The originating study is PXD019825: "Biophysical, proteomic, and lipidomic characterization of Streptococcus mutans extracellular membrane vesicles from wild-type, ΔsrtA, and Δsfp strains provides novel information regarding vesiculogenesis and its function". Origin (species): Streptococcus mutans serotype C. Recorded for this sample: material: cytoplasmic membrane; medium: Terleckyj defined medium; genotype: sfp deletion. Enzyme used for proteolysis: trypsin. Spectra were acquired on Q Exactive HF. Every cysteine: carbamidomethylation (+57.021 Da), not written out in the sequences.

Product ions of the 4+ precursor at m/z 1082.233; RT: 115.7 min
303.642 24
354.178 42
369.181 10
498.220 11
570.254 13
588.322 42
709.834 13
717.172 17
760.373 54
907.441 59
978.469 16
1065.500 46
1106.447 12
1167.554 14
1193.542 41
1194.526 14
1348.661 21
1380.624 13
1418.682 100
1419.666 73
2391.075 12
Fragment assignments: [(588.322, "y4+"), (760.373, "y6+"), (907.441, "y7+"), (978.469, "y8+"), (1065.500, "y9+"), (1193.542, "y10+"), (1418.682, "y12+"), (709.834, "y12++"), (2391.075, "y21+"), (1106.447, "b9-NH3+"), (354.178, "internal PQQ")]
Peptide matches:
1. QNFDFDLNESPEMPAAEPQQTQSSSEPQQSAFGDWNLR: 0.60
2. none of these: 0.40